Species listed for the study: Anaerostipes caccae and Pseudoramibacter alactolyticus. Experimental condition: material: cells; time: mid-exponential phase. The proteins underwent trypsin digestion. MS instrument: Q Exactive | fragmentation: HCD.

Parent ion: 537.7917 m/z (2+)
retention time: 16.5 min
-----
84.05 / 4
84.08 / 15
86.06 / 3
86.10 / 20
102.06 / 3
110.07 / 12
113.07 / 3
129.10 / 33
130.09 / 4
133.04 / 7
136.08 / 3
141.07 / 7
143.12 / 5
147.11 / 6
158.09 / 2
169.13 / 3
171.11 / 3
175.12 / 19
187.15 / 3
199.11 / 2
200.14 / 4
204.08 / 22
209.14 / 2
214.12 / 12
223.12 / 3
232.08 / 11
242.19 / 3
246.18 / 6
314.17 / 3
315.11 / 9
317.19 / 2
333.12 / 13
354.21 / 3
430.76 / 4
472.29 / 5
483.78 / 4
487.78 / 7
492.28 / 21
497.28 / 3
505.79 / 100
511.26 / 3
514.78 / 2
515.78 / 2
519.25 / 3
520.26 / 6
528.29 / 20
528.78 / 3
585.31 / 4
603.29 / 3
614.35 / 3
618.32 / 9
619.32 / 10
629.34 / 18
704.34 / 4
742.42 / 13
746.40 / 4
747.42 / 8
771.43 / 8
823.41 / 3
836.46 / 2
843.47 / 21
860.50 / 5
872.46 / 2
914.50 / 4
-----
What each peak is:
175.12	y1 +R
472.29	y4 +TPV
771.43	y7 +GIE
603.29	b5
704.34	b6 +T
158.09	y1-NH3
354.21	y3-NH3
505.79	precursor-CH4SO++
528.78	precursor-H2O++
84.05	E-H2O immonium
86.10	L/I immonium
102.06	E immonium
Peptide call: M(ox)RGIETPVR, probable
Elemental formula: C44H79N15O14S
Calculated monoisotopic mass: 1073.5652 Da
Precursor mass error: +3.4 ppm
Protein match: 4Fe-4S binding domain protein (ANACAC_03651, B0MJ46)
Taxon: Anaerostipes caccae